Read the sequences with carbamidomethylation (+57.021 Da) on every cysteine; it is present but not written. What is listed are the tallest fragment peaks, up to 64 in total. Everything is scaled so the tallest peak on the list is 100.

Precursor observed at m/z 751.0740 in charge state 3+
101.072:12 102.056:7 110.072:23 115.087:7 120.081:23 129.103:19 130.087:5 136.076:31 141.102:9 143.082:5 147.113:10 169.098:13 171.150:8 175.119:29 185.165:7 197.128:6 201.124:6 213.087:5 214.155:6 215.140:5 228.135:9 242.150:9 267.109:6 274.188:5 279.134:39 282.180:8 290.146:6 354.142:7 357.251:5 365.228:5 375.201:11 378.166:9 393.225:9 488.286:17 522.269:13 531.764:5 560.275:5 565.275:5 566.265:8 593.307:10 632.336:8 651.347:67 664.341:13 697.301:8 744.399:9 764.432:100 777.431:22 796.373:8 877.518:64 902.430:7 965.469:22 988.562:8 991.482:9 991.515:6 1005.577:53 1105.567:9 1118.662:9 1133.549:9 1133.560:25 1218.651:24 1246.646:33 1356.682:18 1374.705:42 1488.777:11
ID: AALHEAKDEPALQIIYIAER
Conf.: 99%
Runners-up: none found
Modifications: none
Formula: C101H163N27O31
Precursor mass error: -0.3 ppm
Intensity explained: 70%
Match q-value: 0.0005
Source protein: fumarate reductase (NADH) (Tb05.28F8.440, Q57W39)
Protein positions: 773-792
Organism: Trypanosoma brucei
Order taken from the database: L3-H4, K7-E9, A18-E19
Assigned peaks:
ion	m/z
Imm-Q	101.07
Imm-E	102.06
Imm-H	110.07
a2	115.09
Imm-Y	136.08
int PA-CO	141.10
b2	143.08
int PA	169.10
y1	175.12
int LQ-CO	214.16
int LQ	242.15
int HE	267.11
int PAL	282.18
a4	365.23
y3	375.20
b4	393.23
y4	488.29
b5	522.27
b10++	531.76
b6	593.31
y5	651.35
b14++	744.40
y6	764.43
y7	877.52
b9	965.47
y8	1005.58
a11	1105.57
y9	1118.66
b11	1133.56
a12	1218.65
b12	1246.65
b13-H2O	1356.68
b13	1374.71

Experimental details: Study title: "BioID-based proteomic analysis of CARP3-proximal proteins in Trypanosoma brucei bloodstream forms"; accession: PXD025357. The analysed material came from Trypanosoma brucei. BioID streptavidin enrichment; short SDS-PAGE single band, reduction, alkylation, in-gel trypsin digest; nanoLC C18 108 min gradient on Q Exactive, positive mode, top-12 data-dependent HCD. Sample details: material: cells; time: bloodstream form. Protease: trypsin. Mass spectrometer used: Q Exactive. Note that fragments of known charge are reported as if singly charged.